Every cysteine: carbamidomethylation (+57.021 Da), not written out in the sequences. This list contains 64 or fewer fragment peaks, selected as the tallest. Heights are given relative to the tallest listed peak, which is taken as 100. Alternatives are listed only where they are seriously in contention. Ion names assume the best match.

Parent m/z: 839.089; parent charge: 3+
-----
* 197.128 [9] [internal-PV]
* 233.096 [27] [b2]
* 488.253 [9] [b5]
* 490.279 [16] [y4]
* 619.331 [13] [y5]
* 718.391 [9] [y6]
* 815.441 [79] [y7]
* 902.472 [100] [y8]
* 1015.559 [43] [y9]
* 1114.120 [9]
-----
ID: TMLAALGLDNAGADDALSPVEALMR
P(correct): 90%
Modified residues: none
Chemical formula: C106H179N29O37S2
Share of listed intensity explained: 97%
Bonds covered: 8 of 24
Protein match: Glycine dehydrogenase (decarboxylating) (gcvP, A0AAJ5SK22)
Residues: 36-60
Observed mass: 2514.245 Da

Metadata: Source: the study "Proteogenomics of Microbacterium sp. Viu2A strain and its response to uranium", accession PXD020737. In terms of species, the sample is from Microbacterium sp. Recorded for this sample: strain: Viu2A. Protein digestion was performed with trypsin. These spectra were measured on Q Exactive HF.